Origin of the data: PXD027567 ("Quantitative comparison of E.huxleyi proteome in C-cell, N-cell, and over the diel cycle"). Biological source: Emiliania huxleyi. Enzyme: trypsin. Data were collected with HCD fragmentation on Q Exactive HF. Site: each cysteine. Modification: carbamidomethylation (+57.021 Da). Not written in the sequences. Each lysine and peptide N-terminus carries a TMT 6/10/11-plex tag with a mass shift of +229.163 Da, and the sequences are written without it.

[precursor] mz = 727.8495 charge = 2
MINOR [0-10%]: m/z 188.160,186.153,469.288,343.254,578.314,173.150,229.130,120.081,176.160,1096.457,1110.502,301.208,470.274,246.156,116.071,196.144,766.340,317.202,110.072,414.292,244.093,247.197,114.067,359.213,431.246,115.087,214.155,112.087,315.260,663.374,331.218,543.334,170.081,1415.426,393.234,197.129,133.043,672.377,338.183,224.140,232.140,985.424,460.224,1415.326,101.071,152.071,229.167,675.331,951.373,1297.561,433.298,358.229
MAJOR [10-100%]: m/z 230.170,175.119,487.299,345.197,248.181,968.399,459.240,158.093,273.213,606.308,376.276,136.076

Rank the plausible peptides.
DNFCSDQIAR
Estimated probability: 0.99

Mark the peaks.
imm(Q) 101.071 | imm(R-17) 112.087 | imm(F) 120.081 | imm(C(cam)) 133.043 | y1-17 158.093 | y1 175.119 | y2-17 229.130 | whole tag 230.170 | y2 246.156 | a1 317.202 | b1 345.197 | a2 431.246 | b2 459.240 | y4-18 469.288 | y4-17 470.274 | y4 487.299 | a3 578.314 | b3 606.308 | b4 766.340 | b6-17 951.373 | b6 968.399 | b7 1096.457 | y9 1110.502

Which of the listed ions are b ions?
b1, b2, b3, b4, b6 and b7.

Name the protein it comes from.
sphingolipid C(9)-methyltransferase (EMIHUDRAFT_365614, R1D4J5), residues 439 to 448 (not unique: other genes encoding it, 1).